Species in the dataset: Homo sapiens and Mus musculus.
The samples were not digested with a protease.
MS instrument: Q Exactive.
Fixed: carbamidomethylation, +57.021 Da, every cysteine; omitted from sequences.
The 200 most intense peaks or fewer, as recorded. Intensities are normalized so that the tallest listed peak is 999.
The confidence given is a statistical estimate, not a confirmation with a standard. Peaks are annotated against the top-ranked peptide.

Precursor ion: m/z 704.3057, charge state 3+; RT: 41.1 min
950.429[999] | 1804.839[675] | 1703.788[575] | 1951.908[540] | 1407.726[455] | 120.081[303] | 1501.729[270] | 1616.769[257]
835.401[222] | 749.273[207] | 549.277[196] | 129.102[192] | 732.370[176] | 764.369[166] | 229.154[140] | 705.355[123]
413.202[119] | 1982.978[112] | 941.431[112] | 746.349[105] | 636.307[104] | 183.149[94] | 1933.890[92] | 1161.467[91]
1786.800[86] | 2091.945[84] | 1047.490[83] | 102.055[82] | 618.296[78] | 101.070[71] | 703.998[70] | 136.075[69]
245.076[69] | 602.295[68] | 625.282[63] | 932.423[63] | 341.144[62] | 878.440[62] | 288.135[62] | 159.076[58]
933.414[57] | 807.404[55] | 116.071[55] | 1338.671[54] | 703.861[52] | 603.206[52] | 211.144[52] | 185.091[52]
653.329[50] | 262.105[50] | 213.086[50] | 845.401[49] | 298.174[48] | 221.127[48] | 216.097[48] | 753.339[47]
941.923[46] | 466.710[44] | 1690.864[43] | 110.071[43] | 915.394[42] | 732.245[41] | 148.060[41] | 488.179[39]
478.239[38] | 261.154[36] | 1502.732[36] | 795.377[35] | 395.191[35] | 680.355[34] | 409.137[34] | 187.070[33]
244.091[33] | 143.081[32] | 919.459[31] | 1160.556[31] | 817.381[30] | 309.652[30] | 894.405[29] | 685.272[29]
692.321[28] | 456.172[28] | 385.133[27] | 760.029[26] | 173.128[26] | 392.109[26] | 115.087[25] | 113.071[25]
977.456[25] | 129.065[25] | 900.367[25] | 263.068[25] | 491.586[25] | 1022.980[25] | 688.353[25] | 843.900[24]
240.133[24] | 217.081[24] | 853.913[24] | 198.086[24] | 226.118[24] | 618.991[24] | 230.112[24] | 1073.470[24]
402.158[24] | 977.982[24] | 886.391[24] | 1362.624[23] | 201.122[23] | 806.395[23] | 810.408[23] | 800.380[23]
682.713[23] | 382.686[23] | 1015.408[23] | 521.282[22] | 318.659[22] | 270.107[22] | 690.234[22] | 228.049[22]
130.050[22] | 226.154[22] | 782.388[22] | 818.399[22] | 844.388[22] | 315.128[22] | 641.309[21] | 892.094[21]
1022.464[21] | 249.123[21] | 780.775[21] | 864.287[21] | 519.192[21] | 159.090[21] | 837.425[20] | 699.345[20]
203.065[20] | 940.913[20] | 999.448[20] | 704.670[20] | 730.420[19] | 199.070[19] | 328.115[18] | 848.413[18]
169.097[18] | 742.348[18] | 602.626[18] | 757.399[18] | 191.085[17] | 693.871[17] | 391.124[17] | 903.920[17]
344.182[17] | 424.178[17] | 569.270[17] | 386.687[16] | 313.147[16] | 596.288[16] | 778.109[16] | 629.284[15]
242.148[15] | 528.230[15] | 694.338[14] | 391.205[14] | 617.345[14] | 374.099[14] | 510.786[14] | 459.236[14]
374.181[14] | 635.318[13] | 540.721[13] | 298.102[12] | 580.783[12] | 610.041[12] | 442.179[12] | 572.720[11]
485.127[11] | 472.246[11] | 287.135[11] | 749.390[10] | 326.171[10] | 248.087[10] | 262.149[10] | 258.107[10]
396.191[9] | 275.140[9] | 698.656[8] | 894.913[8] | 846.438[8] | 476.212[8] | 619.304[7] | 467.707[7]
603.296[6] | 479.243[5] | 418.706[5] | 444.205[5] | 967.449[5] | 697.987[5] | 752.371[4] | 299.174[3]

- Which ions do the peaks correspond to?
  148.060 y1 | 262.105 y2 | 409.137 y3 | 749.273 y6 | 1161.467 y10 | 391.205 b3 | 478.239 b4 | 549.277 b5 | 275.140 b5 2+ | 636.307 b6 | 318.659 b6 2+ | 764.369 b7 | 382.686 b7 2+ | 835.401 b8 | 950.429 b9 | 1047.490 b10 | 1160.556 b11 | 580.783 b11 2+ | 1362.624 b13 | 130.050 y1-H2O | 244.091 y2-H2O | 245.076 y2-NH3 | 391.124 y3-H2O | 392.109 y3-NH3 | 685.272 y6-CH4SO | 732.245 y6-NH3 | 374.181 b3-NH3 | 618.296 b6-H2O | 309.652 b6-H2O 2+ | 746.349 b7-H2O | 932.423 b9-H2O | 466.710 b9-H2O 2+ | 521.282 a5 | 807.404 a8 | 287.135 internal ASQ | 298.174 internal PLS | 315.128 internal QAD | 326.171 internal DPL | 328.115 internal DPD | 341.144 internal PDQ | 402.158 internal SQAD | 413.202 internal DPLS | 456.172 internal DPDQ | 488.179 internal PDQM(ox) | 625.282 internal PLSDPD | 101.070 Q immonium | 102.055 E immonium | 120.081 F immonium | 479.243 b4 13C | 619.304 b6-H2O 13C

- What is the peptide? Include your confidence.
  RSFSASQADPLSDPDQM(ox)NE - 0.99
Further peaks fit a co-eluting peptide: GTFTSDYSKYLDSRRAQD/3 at m/z 704.00, with 159.076 b2 | 732.370 y6 | 1338.671 y11 | 1501.729 y12 | 1616.769 y13 | 1703.788 y14 | 1804.839 y15 | 1951.908 y16